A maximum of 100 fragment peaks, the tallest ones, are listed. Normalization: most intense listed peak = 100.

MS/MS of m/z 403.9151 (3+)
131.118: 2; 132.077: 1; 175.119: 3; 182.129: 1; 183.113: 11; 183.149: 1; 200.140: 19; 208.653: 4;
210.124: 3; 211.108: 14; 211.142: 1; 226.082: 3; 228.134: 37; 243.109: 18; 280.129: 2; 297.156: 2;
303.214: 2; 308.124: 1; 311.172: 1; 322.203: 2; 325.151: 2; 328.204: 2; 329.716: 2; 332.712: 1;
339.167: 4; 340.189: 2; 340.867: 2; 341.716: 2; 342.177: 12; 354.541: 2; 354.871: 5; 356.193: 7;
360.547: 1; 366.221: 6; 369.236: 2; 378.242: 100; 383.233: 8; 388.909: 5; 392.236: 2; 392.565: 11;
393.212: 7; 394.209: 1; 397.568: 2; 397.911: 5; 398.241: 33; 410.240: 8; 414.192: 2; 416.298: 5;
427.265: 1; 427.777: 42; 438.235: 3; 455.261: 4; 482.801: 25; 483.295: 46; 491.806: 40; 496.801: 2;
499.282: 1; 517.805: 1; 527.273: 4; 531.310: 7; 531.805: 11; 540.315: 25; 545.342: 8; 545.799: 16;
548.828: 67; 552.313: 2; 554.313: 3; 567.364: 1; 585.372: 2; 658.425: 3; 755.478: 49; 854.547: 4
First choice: LNQVPLELKR, 0.99
Modified residues: none; Calculated mass: 1208.7241 Da; Mass error: -0.5 ppm; Measured neutral mass: 1208.723 Da
Annotation: 175.12 y1, 200.14 a2, 208.65 y3^2+, 210.12 b2-18, 211.11 b2-17, 228.13 b2, 243.11 int(NQ), 303.21 y2, 328.20 y8^3+, 329.72 y5^2+, 339.17 b3-17, 340.19 int(PLE), 342.18 int(NQV), 356.19 b3, 366.22 y9^3+, 369.24 y6-18^2+, 378.24 y6^2+, 397.91 precursor-18^3+, 398.24 precursor-17^3+, 416.30 y3, 427.27 a4, 427.78 y7^2+, 438.24 b4-17, 455.26 b4, 482.80 y8-18^2+, 483.30 y8-17^2+, 491.81 y8^2+, 540.32 y9-17^2+, 545.34 y4, 548.83 y9^2+, 552.31 b5, 658.43 y5, 755.48 y6, 854.55 y7

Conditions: Experimental condition: run type: standard. Fragmentation technique: HCD. The peptides are synthetic standards.